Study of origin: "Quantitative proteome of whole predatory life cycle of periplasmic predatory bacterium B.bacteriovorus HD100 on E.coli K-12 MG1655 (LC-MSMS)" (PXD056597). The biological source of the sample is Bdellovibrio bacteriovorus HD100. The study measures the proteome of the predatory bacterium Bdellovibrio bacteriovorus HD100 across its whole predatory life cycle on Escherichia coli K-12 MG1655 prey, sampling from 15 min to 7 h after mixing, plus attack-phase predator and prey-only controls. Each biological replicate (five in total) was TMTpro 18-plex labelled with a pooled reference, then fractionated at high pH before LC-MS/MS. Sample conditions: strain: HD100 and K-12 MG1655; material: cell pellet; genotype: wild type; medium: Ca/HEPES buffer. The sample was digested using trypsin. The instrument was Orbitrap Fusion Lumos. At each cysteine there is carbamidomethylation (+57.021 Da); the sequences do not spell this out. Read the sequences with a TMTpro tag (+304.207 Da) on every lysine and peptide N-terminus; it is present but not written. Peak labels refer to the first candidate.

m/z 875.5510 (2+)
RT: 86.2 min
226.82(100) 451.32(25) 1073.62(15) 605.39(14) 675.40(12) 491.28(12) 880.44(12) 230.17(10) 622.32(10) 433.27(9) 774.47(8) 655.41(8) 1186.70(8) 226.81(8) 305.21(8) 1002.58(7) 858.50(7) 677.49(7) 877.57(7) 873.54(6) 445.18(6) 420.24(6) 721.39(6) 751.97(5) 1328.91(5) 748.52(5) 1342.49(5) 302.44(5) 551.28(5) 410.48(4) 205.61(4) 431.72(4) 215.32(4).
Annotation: 305.21 intact tag; 433.27 b1; 451.32 y1; 675.40 b3; 677.49 y3; 748.52 y4; 774.47 b4; 873.54 b5; 877.57 y5; 1002.58 b6; 1073.62 b7; 1186.70 b8
Sequences that fit:
1) QIEVVEALIK (0.99)
Modifications: only the fixed ones; Chemical formula: C68[13C]14H142N14[15N]4O22; Calculated mass: 1749.0897 Da; Error: -1.3 ppm; Bonds covered: 8 of 9; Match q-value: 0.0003; Protein match: GTPase HflX (hflX, Q6MM17); Residues: 300-309